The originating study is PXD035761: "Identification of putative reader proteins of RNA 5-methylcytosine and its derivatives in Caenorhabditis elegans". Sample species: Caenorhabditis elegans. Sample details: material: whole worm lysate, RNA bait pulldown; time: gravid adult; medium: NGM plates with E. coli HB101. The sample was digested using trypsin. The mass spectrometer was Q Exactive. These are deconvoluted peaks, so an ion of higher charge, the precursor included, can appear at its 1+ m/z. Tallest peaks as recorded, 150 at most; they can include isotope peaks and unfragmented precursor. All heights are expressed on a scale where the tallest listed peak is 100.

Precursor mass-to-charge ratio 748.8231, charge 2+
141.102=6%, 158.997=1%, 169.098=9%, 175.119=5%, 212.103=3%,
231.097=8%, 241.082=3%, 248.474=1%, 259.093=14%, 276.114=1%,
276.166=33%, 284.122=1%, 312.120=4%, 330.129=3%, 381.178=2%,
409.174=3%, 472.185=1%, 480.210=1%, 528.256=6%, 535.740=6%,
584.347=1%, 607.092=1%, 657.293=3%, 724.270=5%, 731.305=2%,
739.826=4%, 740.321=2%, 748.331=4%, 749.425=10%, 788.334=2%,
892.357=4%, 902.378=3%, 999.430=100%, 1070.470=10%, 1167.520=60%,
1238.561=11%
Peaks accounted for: y1 175.119, y2 276.166, y4 528.256, y5 657.293, y6 788.334, y7 902.378, y8 999.430, y9 1070.470, y9^2+ 535.740, y10 1167.520, y11 1238.561, b2 259.093, b3 330.129, b2-H2O 241.082, b3-H2O 312.120, b4-H2O 409.174, b5-H2O 480.210, a2 231.097, precursor-H2O^2+ 739.826, internal-AP-CO 141.102, internal-AP 169.098, internal-PN 212.103, internal-PNME 472.185, internal-PNMEHD 724.270, precursor-H2O^2+ M+1 740.321
Putative IDs:
1) EEAPAPNMEHDTR: confident, 99%
Formula: C60H93N19O24S | Calculated monoisotopic mass: 1495.6362 Da | Error: -3.0 ppm | Intensity explained: 92% | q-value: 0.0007 | From protein: Methylcrotonoyl-CoA carboxylase subunit alpha, mitochondrial (mccc-1, O45430)